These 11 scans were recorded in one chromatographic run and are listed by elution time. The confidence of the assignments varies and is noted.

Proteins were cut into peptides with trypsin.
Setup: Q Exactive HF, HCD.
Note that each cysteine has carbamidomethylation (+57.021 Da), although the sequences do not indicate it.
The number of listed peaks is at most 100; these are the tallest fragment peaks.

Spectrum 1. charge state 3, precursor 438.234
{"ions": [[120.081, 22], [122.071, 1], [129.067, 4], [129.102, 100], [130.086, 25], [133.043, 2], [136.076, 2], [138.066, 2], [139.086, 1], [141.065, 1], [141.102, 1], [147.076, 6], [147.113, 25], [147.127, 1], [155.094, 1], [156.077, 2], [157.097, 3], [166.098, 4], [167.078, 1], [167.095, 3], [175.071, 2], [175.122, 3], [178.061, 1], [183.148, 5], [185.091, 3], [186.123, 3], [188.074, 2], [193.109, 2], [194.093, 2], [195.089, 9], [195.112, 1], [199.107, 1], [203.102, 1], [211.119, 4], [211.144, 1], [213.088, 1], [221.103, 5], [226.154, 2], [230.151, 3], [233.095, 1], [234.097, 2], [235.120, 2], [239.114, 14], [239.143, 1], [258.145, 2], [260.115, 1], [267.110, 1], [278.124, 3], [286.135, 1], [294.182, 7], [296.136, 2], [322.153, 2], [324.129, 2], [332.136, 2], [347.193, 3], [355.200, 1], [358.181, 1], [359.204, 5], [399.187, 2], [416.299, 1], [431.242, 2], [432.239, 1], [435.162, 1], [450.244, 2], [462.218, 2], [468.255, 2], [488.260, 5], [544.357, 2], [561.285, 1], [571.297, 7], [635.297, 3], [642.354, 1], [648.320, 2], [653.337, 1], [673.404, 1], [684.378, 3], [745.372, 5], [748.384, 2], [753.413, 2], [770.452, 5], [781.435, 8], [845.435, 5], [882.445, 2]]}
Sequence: HTTKPLM(ox)GHFK (near certain, 99%)
Theoretical neutral mass: 1311.6758 Da
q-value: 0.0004
Residues whose order the peaks leave open: H1-T2, T3-K4
Peaks accounted for: 147.113 [y1 +K], 294.182 [y2 +F], 431.242 [y3 +H], 488.260 [y4 +G], 635.297 [y5 +M(ox)], 748.384 [y6 +L], 845.435 [y7 +P], 239.114 [b2 +HT], 468.255 [b4 +TK], 882.445 [b8], 129.102 [y1-H2O], 130.086 [y1-NH3], 571.297 [y5-CH4SO], 684.378 [y6-CH4SO], 781.435 [y7-CH4SO], 221.103 [b2-H2O], 322.153 [b3-H2O], 450.244 [b4-H2O], 211.119 [a2], 358.181 [internal PLM(ox)], 120.081 [imm F]

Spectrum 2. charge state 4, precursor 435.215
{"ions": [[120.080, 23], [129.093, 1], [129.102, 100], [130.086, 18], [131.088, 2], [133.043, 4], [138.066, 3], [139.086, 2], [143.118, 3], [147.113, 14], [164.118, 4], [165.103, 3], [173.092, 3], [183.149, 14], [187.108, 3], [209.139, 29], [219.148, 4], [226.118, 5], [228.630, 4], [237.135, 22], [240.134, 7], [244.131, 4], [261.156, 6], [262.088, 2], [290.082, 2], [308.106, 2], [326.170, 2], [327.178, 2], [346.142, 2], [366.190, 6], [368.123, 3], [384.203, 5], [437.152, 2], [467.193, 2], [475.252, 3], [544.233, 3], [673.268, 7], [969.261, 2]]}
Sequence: HVFCEKPIDHDVNK (near certain, 99%)
Theoretical neutral mass: 1736.8304 Da
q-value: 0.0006
Residues whose order the peaks leave open: H1-V2, E5-H10, D11-V12
Peaks accounted for: 147.113 [y1 +K], 261.156 [y2 +N], 475.252 [y4 +DV], 237.135 [b2 +HV], 384.203 [b3 +F], 544.233 [b4 +C], 129.102 [y1-H2O], 130.086 [y1-NH3], 244.131 [y2-NH3], 366.190 [b3-H2O], 209.139 [a2], 262.088 [internal CE-CO], 290.082 [internal CE], 308.106 [internal FC], 326.170 [internal PID], 368.123 [internal DHD], 437.152 [internal FCE], 120.080 [imm F], 133.043 [imm C(cam)], 131.088 [y1-NH3 iso1]

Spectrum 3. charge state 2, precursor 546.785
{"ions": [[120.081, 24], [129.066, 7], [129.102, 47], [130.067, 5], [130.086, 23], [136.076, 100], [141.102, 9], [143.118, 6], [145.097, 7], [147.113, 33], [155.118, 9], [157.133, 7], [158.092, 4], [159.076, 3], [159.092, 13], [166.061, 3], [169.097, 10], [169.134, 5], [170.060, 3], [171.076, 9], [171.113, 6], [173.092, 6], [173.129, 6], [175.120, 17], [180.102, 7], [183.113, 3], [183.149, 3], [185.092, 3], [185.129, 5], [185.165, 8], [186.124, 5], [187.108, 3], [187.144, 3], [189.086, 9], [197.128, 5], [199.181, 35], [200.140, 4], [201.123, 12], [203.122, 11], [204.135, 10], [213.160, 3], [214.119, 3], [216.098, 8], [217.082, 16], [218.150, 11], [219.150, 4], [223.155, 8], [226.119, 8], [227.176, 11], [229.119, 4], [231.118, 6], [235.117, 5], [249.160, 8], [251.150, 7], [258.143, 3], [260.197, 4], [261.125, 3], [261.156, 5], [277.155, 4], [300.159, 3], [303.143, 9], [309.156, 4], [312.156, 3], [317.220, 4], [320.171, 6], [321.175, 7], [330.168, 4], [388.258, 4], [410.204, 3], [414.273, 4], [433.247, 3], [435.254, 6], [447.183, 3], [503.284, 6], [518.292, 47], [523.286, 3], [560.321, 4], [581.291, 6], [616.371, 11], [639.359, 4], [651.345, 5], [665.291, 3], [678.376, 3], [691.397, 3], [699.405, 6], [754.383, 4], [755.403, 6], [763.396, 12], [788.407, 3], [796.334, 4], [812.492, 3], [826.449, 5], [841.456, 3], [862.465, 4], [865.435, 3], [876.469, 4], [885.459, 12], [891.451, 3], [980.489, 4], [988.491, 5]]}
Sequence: TDLM(ox)LDAVAK (near certain, 99%)
Theoretical neutral mass: 1091.5533 Da
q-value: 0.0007
Residues whose order the peaks leave open: T1-D2
Peaks accounted for: 147.113 [y1 +K], 218.150 [y2 +A], 317.220 [y3 +V], 388.258 [y4 +A], 503.284 [y5 +D], 616.371 [y6 +L], 763.396 [y7 +M(ox)], 217.082 [b2 +TD], 330.168 [b3 +L], 129.102 [y1-H2O], 130.086 [y1-NH3], 200.140 [y2-H2O], 201.123 [y2-NH3], 699.405 [y7-CH4SO], 812.492 [y8-CH4SO], 312.156 [b3-H2O], 189.086 [a2]

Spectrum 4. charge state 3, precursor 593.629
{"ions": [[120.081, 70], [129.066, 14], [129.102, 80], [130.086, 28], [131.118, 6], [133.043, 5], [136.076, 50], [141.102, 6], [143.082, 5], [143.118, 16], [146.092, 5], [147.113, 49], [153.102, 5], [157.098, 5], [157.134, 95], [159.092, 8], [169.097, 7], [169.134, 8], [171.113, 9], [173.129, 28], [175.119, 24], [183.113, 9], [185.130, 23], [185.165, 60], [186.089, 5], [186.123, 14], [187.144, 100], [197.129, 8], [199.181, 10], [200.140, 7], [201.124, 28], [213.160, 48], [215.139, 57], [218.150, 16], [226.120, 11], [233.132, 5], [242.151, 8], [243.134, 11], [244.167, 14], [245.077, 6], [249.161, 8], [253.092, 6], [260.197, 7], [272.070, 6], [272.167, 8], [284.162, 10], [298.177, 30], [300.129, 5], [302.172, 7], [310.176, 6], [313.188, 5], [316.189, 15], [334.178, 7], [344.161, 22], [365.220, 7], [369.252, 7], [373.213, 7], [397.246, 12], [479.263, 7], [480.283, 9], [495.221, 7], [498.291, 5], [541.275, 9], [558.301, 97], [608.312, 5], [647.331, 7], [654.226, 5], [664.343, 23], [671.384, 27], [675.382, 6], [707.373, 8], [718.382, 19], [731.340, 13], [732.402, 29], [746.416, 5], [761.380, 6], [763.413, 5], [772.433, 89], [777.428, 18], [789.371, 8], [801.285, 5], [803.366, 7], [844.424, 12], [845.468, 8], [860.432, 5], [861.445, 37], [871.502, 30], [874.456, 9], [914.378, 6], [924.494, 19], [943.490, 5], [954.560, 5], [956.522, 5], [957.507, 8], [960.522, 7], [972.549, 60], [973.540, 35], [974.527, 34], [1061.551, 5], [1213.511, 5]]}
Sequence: ALQCGTSHFLGQNFAK (near certain, 99%)
Theoretical neutral mass: 1777.8570 Da
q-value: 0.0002
Residues whose order the peaks leave open: A1-L2, C4-S7, G11-Q12
Peaks accounted for: 147.113 [y1 +K], 218.150 [y2 +A], 365.220 [y3 +F], 183.113 [y3^2], 479.263 [y4 +N], 664.343 [y6 +GQ], 777.428 [y7 +L], 924.494 [y8 +F], 1061.551 [y9 +H], 185.130 [b2 +AL], 313.188 [b3 +Q], 129.102 [y1-H2O], 130.086 [y1-NH3], 200.140 [y2-H2O], 201.124 [y2-NH3], 789.371 [y14-NH3^2], 157.134 [a2], 300.129 [internal GQN], 120.081 [imm F], 133.043 [imm C(cam)]
Looks chimeric with: VLIEGSINSVR, 2+, precursor 593.84. Ions: 175.119 [y1], 213.160 [b2], 675.382 [y6], 732.402 [y7], 861.445 [y8], 974.527 [y9]

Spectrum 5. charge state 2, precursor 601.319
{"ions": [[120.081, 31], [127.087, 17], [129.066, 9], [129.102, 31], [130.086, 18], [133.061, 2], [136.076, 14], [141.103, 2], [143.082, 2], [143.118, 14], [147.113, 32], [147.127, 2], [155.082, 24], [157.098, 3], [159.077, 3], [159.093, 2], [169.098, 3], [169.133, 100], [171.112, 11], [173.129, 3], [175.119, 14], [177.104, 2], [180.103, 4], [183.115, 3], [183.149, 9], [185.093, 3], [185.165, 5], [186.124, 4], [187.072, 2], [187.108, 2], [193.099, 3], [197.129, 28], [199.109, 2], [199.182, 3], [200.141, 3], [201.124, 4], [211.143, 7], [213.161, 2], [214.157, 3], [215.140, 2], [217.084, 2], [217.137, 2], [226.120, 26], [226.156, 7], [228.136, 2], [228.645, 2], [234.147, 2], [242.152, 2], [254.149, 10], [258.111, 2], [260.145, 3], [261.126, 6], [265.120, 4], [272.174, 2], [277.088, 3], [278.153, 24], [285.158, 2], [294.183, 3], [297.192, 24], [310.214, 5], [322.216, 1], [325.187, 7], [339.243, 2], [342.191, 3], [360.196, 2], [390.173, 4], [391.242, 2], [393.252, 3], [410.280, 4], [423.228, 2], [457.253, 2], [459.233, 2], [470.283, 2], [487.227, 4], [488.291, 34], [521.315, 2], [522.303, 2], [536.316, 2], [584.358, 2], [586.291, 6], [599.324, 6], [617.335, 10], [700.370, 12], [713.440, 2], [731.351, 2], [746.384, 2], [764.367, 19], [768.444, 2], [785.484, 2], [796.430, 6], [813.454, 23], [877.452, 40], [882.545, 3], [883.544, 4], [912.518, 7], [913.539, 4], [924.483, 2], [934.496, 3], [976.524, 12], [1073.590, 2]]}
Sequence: AGPVLM(ox)EPIMK (near certain, 99%)
Theoretical neutral mass: 1200.6247 Da
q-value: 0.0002
Residues whose order the peaks leave open: A1-G2
Peaks accounted for: 147.113 [y1 +K], 278.153 [y2 +M], 391.242 [y3 +I], 488.291 [y4 +P], 617.335 [y5 +E], 764.367 [y6 +M(ox)], 877.452 [y7 +L], 976.524 [y8 +V], 129.066 [b2 +AG], 226.120 [b3 +P], 325.187 [b4 +V], 924.483 [b9], 129.102 [y1-H2O], 130.086 [y1-NH3], 260.145 [y2-H2O], 261.126 [y2-NH3], 470.283 [y4-H2O], 599.324 [y5-H2O], 700.370 [y6-CH4SO], 813.454 [y7-CH4SO], 912.518 [y8-CH4SO], 297.192 [a4], 254.149 [internal GPV], 310.214 [internal PVL], 360.196 [internal VLM(ox)], 390.173 [internal LM(ox)E], 586.291 [internal PVLM(ox)E]

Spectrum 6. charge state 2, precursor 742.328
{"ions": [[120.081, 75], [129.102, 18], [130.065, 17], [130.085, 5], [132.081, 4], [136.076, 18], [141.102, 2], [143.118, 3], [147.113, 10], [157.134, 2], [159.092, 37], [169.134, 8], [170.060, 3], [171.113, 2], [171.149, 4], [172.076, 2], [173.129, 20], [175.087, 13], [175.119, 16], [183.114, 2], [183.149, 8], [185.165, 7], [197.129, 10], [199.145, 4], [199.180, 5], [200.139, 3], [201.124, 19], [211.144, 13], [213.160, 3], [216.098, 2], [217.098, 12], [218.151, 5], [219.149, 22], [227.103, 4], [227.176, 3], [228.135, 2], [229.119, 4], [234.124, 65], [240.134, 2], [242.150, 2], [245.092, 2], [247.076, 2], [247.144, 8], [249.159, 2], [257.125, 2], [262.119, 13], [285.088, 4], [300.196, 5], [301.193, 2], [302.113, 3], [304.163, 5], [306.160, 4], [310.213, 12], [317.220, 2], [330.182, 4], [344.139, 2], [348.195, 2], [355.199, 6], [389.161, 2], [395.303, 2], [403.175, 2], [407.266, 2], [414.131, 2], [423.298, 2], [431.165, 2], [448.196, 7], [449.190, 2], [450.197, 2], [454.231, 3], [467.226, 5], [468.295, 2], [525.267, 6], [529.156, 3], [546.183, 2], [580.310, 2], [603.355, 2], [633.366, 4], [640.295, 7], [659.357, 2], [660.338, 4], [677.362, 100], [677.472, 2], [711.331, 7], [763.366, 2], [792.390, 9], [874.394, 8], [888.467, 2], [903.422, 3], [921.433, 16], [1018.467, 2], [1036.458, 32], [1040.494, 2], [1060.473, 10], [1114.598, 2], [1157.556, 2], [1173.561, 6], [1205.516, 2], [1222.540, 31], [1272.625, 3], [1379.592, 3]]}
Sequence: NFWDEDPLYER (near certain, 99%)
Theoretical neutral mass: 1482.6416 Da
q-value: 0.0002
Residues whose order the peaks leave open: N1-F2
Peaks accounted for: 175.119 [y1 +R], 304.163 [y2 +E], 467.226 [y3 +Y], 580.310 [y4 +L], 677.362 [y5 +P], 792.390 [y6 +D], 921.433 [y7 +E], 1036.458 [y8 +D], 1222.540 [y9 +W], 262.119 [b2 +NF], 448.196 [b3 +W], 450.197 [y3-NH3], 659.357 [y5-H2O], 660.338 [y5-NH3], 330.182 [y5-H2O^2], 903.422 [y7-H2O], 1205.516 [y9-NH3], 245.092 [b2-NH3], 234.124 [a2], 183.149 [internal PL-CO], 211.144 [internal PL], 302.113 [internal WD], 546.183 [internal WDED], 120.081 [imm F], 136.076 [imm Y], 159.092 [imm W]

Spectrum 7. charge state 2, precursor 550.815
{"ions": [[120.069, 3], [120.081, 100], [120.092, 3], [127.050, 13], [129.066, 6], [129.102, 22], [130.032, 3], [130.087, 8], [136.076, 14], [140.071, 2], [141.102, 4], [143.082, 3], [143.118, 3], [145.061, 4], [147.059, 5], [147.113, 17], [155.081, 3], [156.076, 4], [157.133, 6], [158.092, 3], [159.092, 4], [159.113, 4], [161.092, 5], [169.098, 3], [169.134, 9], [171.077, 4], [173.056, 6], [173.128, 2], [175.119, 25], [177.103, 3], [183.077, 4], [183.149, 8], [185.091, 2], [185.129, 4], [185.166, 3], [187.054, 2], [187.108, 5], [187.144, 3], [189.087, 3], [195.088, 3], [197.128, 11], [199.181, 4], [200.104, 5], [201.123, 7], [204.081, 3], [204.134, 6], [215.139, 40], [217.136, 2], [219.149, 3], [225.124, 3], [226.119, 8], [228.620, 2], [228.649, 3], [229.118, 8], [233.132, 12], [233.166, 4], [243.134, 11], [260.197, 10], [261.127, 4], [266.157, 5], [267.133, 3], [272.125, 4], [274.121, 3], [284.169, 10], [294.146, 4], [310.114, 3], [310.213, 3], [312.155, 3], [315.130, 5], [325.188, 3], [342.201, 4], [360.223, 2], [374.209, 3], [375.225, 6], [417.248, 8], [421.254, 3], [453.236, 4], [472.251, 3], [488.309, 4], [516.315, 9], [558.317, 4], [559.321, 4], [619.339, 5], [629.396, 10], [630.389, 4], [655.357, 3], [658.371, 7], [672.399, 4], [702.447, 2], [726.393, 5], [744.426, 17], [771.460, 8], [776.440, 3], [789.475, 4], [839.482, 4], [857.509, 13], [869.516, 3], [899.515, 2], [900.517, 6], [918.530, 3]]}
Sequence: (pyro)-QTVSTLIDIK (very likely, 90%)
Theoretical neutral mass: 1099.6125 Da
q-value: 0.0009
Residues whose order the peaks leave open: Q1-V3, T5-L6
Peaks accounted for: 147.113 [y1 +K], 260.197 [y2 +I], 375.225 [y3 +D], 488.309 [y4 +I], 702.447 [y6 +TL], 789.475 [y7 +S], 312.155 [b3 +(pyro)-QTV], 726.393 [b7], 129.102 [y1-H2O], 130.087 [y1-NH3], 771.460 [y7-H2O], 294.146 [b3-H2O], 185.091 [a2]

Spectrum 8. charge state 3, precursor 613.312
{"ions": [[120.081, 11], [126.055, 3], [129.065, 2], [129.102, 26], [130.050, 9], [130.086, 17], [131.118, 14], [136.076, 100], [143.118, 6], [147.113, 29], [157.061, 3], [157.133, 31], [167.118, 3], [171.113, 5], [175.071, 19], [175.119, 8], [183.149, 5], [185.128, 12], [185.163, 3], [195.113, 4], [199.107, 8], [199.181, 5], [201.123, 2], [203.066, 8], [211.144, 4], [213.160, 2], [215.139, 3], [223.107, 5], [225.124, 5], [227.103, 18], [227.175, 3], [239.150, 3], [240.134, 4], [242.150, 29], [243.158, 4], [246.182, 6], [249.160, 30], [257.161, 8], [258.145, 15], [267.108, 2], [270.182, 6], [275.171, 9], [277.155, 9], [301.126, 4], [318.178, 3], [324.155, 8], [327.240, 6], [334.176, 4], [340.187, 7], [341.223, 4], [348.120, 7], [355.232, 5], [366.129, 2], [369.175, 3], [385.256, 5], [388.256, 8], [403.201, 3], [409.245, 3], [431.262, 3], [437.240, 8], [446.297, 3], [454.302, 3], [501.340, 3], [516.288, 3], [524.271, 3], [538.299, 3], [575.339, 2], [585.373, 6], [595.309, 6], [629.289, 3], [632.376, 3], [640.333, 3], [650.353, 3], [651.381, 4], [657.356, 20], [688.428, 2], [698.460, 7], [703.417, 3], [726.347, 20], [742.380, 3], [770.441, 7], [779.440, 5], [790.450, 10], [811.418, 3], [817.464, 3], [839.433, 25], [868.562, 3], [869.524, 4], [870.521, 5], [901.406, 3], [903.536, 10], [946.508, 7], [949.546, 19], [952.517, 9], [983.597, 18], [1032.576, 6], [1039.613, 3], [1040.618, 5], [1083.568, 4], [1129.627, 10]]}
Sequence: DSYLLYHEELESLVK (near certain, 99%)
Theoretical neutral mass: 1836.9145 Da
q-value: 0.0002
Residues whose order the peaks leave open: D1-S2, L4-Y6, S12-L13
Peaks accounted for: 147.113 [y1 +K], 246.182 [y2 +V], 446.297 [y4 +SL], 575.339 [y5 +E], 688.428 [y6 +L], 817.464 [y7 +E], 946.508 [y8 +E], 1083.568 [y9 +H], 203.066 [b2 +DS], 366.129 [b3 +Y], 129.102 [y1-H2O], 130.086 [y1-NH3], 215.139 [y4-NH3^2], 348.120 [b3-H2O], 175.071 [a2], 136.076 [imm Y]
Looks chimeric with: AIGLVIPELNGK, 2+, precursor 612.37. Ions: 185.128 [b2], 242.150 [b3], 318.178 [y3], 355.232 [b4], 431.262 [y4], 454.302 [b5], 657.356 [y6], 770.441 [y7], 1039.613 [y10]

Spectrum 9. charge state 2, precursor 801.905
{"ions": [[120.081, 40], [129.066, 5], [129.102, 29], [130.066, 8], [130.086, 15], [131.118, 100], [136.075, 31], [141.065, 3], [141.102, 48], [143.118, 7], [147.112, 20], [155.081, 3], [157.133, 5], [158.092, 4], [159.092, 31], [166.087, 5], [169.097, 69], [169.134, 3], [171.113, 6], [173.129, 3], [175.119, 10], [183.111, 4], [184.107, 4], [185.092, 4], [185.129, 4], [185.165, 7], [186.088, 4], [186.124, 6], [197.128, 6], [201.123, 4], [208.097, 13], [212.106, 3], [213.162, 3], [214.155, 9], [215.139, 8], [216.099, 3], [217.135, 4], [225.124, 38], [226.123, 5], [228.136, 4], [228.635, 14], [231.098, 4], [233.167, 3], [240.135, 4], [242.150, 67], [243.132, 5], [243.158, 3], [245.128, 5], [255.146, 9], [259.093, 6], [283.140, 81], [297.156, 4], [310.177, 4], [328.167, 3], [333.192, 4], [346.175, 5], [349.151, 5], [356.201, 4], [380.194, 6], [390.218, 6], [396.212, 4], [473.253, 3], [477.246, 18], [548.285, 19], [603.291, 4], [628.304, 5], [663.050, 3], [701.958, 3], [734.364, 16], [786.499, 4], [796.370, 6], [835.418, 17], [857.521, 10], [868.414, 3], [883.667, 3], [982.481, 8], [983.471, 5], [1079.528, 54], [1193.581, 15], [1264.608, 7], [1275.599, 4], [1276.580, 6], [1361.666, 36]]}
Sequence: LQPANPFTWASGWK (toss-up, 50%); IQPANPFTWASGWK (toss-up, 50%)
Peaks accounted for (first sequence): 147.112 [y1 +K], 333.192 [y2 +W], 390.218 [y3 +G], 477.246 [y4 +S], 548.285 [y5 +A], 734.364 [y6 +W], 835.418 [y7 +T], 982.481 [y8 +F], 1079.528 [y9 +P], 1193.581 [y10 +N], 1264.608 [y11 +A], 1361.666 [y12 +P], 242.150 [b2 +LQ], 129.102 [y1-H2O], 130.086 [y1-NH3], 225.124 [b2-NH3], 214.155 [a2], 216.099 [internal ASG], 283.140 [internal PAN], 297.156 [internal QPA], 328.167 [internal PFT-H2O], 346.175 [internal PFT], 380.194 [internal PANP], 603.291 [internal PFTWA], 120.081 [imm F], 159.092 [imm W]

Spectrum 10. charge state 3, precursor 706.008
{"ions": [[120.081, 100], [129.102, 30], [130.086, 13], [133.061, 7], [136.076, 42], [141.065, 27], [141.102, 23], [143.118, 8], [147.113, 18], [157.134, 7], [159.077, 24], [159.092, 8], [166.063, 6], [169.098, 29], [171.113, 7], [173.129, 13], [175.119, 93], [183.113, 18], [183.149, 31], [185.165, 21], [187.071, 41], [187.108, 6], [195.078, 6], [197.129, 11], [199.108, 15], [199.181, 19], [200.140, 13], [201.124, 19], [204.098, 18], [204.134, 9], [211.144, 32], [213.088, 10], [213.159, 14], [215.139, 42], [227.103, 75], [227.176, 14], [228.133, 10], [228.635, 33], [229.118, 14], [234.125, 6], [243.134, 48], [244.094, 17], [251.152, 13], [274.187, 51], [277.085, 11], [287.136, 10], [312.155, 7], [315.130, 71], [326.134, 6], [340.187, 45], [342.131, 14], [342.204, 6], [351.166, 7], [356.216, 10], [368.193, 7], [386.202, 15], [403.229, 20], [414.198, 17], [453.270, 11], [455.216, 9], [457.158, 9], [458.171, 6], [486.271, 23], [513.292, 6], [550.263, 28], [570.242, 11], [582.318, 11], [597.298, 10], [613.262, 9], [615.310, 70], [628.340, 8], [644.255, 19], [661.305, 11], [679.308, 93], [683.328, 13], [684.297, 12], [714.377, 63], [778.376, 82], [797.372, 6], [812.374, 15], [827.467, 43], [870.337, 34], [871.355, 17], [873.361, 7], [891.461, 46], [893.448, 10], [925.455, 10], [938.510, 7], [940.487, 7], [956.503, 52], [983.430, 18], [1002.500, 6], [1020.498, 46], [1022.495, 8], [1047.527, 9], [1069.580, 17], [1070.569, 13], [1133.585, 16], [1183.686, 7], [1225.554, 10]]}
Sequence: ADQVDDPELLELVEM(ox)EVR (near certain, 99%)
Theoretical neutral mass: 2115.0042 Da
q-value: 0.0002
Residues whose order the peaks leave open: A1-D2, P7-L9
Peaks accounted for: 175.119 [y1 +R], 274.187 [y2 +V], 403.229 [y3 +E], 550.263 [y4 +M(ox)], 679.308 [y5 +E], 778.376 [y6 +V], 891.461 [y7 +L], 1020.498 [y8 +E], 1133.585 [y9 +L], 187.071 [b2 +AD], 315.130 [b3 +Q], 414.198 [b4 +V], 644.255 [b6 +DD], 983.430 [b9 +PEL], 1225.554 [b11 +LE], 386.202 [y3-NH3], 615.310 [y5-CH4SO], 714.377 [y6-CH4SO], 827.467 [y7-CH4SO], 956.503 [y8-CH4SO], 1002.500 [y8-H2O], 159.077 [a2], 287.136 [a3], 340.187 [internal PEL], 342.131 [internal DPE], 342.204 [internal ELV], 356.216 [internal ELL], 453.270 [internal PELL], 455.216 [internal DPEL], 457.158 [internal DDPE]

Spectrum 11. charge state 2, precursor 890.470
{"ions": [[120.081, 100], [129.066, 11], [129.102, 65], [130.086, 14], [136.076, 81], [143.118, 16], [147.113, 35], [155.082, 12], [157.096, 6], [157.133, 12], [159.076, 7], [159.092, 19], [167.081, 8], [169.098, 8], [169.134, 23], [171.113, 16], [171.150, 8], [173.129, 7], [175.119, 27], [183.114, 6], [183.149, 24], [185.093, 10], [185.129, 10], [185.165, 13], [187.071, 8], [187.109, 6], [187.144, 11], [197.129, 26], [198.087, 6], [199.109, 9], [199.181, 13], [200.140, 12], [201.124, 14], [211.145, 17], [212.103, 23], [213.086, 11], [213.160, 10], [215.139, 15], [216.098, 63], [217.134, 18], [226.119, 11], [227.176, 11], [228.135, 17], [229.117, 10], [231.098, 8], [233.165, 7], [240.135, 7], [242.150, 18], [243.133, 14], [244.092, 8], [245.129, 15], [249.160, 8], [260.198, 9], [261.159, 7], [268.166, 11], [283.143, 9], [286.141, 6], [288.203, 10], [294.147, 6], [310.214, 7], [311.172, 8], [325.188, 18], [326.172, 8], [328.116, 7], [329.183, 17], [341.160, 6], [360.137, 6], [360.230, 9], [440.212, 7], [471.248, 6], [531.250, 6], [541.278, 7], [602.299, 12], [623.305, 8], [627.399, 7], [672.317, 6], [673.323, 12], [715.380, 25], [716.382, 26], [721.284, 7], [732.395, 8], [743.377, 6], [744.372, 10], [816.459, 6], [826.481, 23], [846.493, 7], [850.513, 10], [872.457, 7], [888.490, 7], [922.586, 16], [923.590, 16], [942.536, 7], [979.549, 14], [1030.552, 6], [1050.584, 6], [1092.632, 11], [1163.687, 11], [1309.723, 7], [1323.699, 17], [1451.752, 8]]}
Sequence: TNIQCAIEYLTNVLK (near certain, 99%)
Theoretical neutral mass: 1778.9237 Da
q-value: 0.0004
Residues whose order the peaks leave open: T1-N2, Y9-V13
Peaks accounted for: 147.113 [y1 +K], 260.198 [y2 +L], 850.513 [y7], 979.549 [y8 +E], 1092.632 [y9 +I], 1163.687 [y10 +A], 1323.699 [y11 +C], 1451.752 [y12 +Q], 216.098 [b2 +TN], 329.183 [b3 +I], 129.102 [y1-H2O], 130.086 [y1-NH3], 198.087 [b2-H2O], 311.172 [b3-H2O], 440.212 [b4-NH3], 360.137 [internal QCA], 136.076 [imm Y]